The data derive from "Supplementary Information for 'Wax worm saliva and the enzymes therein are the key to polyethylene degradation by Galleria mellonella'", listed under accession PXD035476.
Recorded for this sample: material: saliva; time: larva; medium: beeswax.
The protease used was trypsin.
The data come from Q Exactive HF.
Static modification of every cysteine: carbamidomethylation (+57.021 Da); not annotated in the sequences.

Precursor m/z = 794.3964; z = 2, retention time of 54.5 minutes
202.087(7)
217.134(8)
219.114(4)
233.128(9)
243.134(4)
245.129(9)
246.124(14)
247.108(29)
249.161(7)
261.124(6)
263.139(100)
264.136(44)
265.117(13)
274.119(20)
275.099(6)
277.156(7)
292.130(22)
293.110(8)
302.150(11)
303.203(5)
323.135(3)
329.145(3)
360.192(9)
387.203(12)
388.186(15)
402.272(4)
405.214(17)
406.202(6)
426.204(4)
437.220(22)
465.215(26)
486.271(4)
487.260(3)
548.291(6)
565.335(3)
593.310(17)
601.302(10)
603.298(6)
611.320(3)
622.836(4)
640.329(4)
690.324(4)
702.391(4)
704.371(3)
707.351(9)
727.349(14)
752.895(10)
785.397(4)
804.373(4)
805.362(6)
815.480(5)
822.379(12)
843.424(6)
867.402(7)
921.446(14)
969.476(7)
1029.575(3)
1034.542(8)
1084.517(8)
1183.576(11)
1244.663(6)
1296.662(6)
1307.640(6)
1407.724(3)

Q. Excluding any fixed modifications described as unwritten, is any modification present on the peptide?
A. No, none to report.

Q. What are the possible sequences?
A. QYIVDNKPFGYPF (0.99)

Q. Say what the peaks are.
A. 233.128: internal YP-CO, 245.129: y2-H2O, 249.161: internal YI-CO, 261.124: internal YP, 263.139: y2, 264.136: a2, 274.119: b2-H2O, 275.099: b2-NH3, 277.156: internal YI, 292.130: b2, 302.150: internal PFG, 329.145: internal VDN, 387.203: b3-H2O, 388.186: b3-NH3, 405.214: b3, 426.204: y3, 465.215: y4-H2O, 486.271: b4-H2O, 487.260: b4-NH3, 601.302: b5-H2O, 640.329: y11-NH3 2+, 727.349: y6, 785.397: p-H2O 2+, 969.476: y8, 1084.517: y9, 1183.576: y10, 1296.662: y11, 1307.640: b11-H2O